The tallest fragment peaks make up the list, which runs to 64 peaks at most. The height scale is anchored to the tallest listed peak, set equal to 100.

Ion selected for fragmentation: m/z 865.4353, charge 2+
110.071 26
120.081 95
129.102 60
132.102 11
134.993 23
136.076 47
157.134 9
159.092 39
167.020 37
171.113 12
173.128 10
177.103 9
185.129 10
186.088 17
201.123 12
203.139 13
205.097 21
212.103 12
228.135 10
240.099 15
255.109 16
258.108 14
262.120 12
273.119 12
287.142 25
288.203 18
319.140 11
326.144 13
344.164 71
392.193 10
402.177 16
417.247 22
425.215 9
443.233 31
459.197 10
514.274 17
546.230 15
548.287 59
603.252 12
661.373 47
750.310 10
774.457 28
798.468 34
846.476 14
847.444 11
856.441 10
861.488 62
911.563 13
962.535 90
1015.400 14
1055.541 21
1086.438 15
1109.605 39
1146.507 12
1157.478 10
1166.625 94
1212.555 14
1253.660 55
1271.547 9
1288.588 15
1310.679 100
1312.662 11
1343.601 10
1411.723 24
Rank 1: FGGGTGSGFTSLLMERL
Match probability: 0.99
Theoretical neutral mass: 1728.8505 Da; Cleavages seen: 15 of 16; Stretches of unproven order: F1-G2
Peak assignments: imm(F) (120.08), y1 (132.10), int(SL-CO) (173.13), a2 (177.10), int(SL) (201.12), b2 (205.10), b3 (262.12), int(GGGT) (273.12), y2 (288.20), b4 (319.14), b5-H2O (402.18), y3 (417.25), b6-H2O (459.20), b7-H2O (546.23), y4 (548.29), b8-H2O (603.25), y5 (661.37), y6 (774.46), y7 (861.49), y8 (962.54), y9 (1109.61), y10 (1166.63), y11 (1253.66), y12 (1310.68), y13 (1411.72)

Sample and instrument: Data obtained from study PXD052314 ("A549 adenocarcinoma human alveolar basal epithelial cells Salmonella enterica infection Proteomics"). Organisms in this study: Escherichia coli and Homo sapiens. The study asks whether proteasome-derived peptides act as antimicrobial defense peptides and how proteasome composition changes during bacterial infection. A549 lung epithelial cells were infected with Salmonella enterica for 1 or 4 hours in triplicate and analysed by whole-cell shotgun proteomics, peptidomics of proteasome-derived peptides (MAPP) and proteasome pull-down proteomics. Sample details: strain: A549; material: cells. Digestion: none; peptides measured without protease treatment. Fragmentation by HCD; spectra measured on Orbitrap Exploris 480.